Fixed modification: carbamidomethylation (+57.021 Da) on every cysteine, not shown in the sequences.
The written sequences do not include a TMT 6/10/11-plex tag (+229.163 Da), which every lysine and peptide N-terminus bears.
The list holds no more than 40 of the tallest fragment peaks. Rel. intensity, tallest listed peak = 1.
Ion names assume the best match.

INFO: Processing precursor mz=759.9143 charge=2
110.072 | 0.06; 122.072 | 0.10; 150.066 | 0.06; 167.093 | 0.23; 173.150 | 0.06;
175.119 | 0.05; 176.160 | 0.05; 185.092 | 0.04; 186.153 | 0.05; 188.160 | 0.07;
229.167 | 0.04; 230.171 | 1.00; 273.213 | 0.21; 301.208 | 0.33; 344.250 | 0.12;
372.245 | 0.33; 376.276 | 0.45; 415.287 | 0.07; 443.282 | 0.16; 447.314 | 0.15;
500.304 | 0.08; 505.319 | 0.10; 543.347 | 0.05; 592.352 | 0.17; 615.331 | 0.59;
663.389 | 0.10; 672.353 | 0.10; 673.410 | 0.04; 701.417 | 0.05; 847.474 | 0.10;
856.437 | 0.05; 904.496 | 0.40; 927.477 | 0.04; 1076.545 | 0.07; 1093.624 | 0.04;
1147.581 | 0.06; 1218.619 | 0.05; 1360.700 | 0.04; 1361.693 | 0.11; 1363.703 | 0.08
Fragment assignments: 376.28 = y1, 505.32 = y2, 592.35 = y3, 663.39 = y4, 847.47 = y6, 904.50 = y7, 1076.55 = y9, 1147.58 = y10, 1218.62 = y11, 301.21 = b1, 372.25 = b2, 443.28 = b3, 500.30 = b4, 615.33 = b5, 672.35 = b6, 856.44 = b8, 927.48 = b9, 273.21 = a1, 344.25 = a2, 415.29 = a3, 185.09 = int PS, 230.17 = intact tag
Candidate: AAAGDGPSASEK, confident
Calculated monoisotopic mass: 1517.8091 Da | Explained intensity: 77% | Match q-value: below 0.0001 | Protein: Myosin light chain kinase 2, skeletal/cardiac muscle (Mylk2, Q8VCR8) | Residues whose order the peaks leave open: P7-S8

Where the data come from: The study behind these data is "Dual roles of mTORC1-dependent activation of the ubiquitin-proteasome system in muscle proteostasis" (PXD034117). Material from Mus musculus was analysed. Conditions of this sample: material: skeletal muscle. Digestion of the proteins employed trypsin. The experiment used Q Exactive HF as its mass spectrometer.